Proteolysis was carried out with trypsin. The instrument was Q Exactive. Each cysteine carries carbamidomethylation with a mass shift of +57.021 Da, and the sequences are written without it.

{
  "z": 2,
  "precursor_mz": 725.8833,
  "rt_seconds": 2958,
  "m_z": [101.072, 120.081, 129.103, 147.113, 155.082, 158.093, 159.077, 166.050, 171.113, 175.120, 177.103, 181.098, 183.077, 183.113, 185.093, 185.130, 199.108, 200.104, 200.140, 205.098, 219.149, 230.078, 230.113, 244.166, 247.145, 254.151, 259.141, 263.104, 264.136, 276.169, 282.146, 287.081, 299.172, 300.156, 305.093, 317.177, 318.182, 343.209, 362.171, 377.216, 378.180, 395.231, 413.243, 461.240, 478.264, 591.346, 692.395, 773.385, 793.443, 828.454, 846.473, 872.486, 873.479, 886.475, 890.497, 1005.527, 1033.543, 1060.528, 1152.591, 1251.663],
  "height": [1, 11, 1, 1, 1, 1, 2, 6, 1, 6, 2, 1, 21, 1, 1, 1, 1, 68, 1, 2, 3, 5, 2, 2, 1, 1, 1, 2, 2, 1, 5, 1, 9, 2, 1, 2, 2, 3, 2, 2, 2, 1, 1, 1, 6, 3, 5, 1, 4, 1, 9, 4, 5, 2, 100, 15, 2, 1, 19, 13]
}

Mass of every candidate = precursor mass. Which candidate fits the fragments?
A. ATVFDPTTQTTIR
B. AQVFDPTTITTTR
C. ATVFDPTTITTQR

B, which is AQVFDPTTITTTR. The counts of b and y ions that match are 1 for A, 13 for B and 1 for C.

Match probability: 99%
What each peak is:
m/z 101.072: Q immonium
m/z 120.081: F immonium
m/z 158.093: y(1)-NH3
m/z 171.113: int PT-CO
m/z 175.120: y(1)
m/z 181.098: int PT-H2O
m/z 183.077: b(2)-NH3
m/z 199.108: int PT
m/z 200.104: b(2)
m/z 219.149: int VF-CO
m/z 247.145: int VF
m/z 259.141: y(2)-NH3
m/z 263.104: int FD
m/z 276.169: y(2)
m/z 282.146: b(3)-NH3
m/z 299.172: b(3)
m/z 300.156: int PTT
m/z 362.171: int VFD
m/z 377.216: y(3)
m/z 413.243: int PTTI
m/z 461.240: y(4)-NH3
m/z 478.264: y(4)
m/z 591.346: y(5)
m/z 692.395: y(6)
m/z 793.443: y(7)
m/z 872.486: y(8)-H2O
m/z 873.479: y(8)-NH3
m/z 890.497: y(8)
m/z 1005.527: y(9)
m/z 1152.591: y(10)
m/z 1251.663: y(11)